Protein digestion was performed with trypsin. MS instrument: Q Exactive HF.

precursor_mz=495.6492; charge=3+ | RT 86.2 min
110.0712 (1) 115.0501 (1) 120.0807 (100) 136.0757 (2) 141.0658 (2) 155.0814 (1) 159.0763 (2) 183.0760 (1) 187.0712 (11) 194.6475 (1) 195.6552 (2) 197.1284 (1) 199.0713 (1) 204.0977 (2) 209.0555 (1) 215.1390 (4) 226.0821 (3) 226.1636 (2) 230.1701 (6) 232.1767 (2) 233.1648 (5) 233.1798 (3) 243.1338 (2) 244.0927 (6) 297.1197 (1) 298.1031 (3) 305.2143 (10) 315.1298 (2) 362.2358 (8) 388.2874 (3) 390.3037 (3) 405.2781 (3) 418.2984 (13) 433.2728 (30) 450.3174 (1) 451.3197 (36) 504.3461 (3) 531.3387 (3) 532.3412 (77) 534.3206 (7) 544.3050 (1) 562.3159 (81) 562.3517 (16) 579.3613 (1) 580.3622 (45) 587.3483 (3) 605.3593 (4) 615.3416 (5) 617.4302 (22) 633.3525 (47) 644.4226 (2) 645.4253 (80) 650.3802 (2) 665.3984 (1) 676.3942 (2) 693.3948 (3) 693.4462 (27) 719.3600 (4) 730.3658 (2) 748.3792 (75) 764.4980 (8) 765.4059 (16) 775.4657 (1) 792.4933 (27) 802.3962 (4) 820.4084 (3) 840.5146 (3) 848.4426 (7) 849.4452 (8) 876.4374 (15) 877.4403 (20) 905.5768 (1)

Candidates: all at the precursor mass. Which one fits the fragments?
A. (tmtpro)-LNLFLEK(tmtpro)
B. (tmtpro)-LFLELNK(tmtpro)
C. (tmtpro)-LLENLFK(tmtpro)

A

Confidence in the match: 0.99
Matched peaks:
y1 +K(tmtpro)	451.3197
y1++	226.1636
y2 +E	580.3622
y3 +L	693.4462
y4 +F	840.5146
y6++ +NL	534.3206
b1 +(tmtpro)-L	418.2984
b2 +N	532.3412
b3 +L	645.4253
b4 +F	792.4933
b5 +L	905.5768
y2-H2O	562.3517
b4-NH3	775.4657
a1	390.3037
a2	504.3461
a3	617.4302
a4	764.4980
internal LE-CO	215.1390
internal LE	243.1338
imm(F)	120.0807
whole tag	305.2143